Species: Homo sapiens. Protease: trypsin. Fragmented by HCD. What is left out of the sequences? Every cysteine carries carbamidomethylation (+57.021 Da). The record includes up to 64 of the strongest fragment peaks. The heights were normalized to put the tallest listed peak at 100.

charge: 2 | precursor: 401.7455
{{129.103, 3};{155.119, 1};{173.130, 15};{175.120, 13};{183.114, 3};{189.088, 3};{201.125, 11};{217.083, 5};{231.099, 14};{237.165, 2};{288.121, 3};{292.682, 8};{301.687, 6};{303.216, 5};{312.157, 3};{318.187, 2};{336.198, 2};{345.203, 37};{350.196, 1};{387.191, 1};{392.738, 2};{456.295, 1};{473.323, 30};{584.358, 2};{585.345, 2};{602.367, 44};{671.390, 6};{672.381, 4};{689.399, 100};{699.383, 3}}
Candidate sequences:
1. ISEAVKR | firm
Chemical formula: C34H63N11O11
Theoretical neutral mass: 801.4709 Da
Precursor mass error: +7.0 ppm
Intensity explained: 91%
Precursor neutral mass: 801.476 Da
Peaks accounted for:
173.130  a2
175.120  y1
183.114  b2-H2O
189.088  int(SE-CO)
201.125  b2
217.083  int(SE)
237.165  y4++
288.121  int(SEA)
292.682  y5-H2O++
301.687  y5++
303.216  y2
312.157  b3-H2O
336.198  y6-H2O++
345.203  y6++
387.191  int(SEAV)
392.738  precursor-H2O++
456.295  y4-NH3
473.323  y4
584.358  y5-H2O
585.345  y5-NH3
602.367  y5
671.390  y6-H2O
689.399  y6